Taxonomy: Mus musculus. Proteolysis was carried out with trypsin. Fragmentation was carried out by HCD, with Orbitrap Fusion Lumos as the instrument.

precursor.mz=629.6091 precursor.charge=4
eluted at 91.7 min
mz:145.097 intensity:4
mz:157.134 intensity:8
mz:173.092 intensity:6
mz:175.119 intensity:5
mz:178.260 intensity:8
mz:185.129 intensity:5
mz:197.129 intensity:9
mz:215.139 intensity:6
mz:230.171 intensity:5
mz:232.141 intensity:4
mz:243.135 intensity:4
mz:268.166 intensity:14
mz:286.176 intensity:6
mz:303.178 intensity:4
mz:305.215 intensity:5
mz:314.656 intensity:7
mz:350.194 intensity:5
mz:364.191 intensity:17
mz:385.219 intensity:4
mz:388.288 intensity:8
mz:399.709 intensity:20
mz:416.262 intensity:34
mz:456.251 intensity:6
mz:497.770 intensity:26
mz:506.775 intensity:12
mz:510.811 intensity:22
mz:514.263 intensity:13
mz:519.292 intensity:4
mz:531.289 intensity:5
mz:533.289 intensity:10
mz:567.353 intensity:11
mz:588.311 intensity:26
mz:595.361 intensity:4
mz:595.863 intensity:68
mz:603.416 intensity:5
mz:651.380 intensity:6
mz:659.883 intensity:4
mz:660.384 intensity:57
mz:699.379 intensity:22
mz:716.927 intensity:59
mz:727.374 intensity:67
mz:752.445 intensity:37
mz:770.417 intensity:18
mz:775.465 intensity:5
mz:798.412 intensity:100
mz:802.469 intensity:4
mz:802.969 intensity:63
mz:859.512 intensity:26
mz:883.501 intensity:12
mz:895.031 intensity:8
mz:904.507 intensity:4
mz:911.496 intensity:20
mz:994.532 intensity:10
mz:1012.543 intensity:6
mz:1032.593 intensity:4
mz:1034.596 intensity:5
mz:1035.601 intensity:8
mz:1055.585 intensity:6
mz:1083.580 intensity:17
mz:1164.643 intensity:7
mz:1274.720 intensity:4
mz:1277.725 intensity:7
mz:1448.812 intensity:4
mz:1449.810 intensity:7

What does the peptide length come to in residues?
It has 21 residues.

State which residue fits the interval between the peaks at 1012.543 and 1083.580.
A difference of 71.037 is observed; it matches alanine (A), residue mass 71.037.

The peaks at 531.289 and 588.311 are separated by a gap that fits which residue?
Spacing 57.022 -> glycine (G), residue mass 57.021.

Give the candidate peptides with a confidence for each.
REVENVAITALEGLK[+304.2071]GDLAGR (99%)

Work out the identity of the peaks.
int. TA-CO 145.097
int. AI-CO 157.134
int. TA 173.092
y1 175.119
int. AI 185.129
int. IT-H2O 197.129
int. IT 215.139
y2 232.141
int. LE 243.135
int. AIT-H2O 268.166
int. AIT 286.176
y3 303.178
tag ion 305.215
b5^2+ 314.656
b6^2+ 364.191
b3 385.219
b7^2+ 399.709
y4 416.262
b8^2+ 456.251
b9-H2O^2+ 497.770
b9^2+ 506.775
y7^2+ 510.811
b4 514.263
y5 531.289
b10-H2O^2+ 533.289
y8^2+ 567.353
y6 588.311
y9^2+ 595.863
int. GLK[+304.2071] 603.416
y10-H2O^2+ 651.380
y10^2+ 660.384
a6 699.379
y11^2+ 716.927
b6 727.374
y12^2+ 752.445
a7 770.417
b7 798.412
y13^2+ 802.969
y14^2+ 859.512
a8 883.501
y15^2+ 895.031
b8 911.496
b9-H2O 994.532
b9 1012.543
a10 1055.585
b10 1083.580

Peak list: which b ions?
b3, b4, b5, b6, b7, b8, b9 and b10.

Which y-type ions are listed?
y1, y2, y3, y4, y5, y6, y7, y8, y9, y10, y11, y12, y13, y14 and y15.

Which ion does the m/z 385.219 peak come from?
You are looking at b3 at m/z 385.219, which corresponds to the first 3 residues (REV), charge 1+.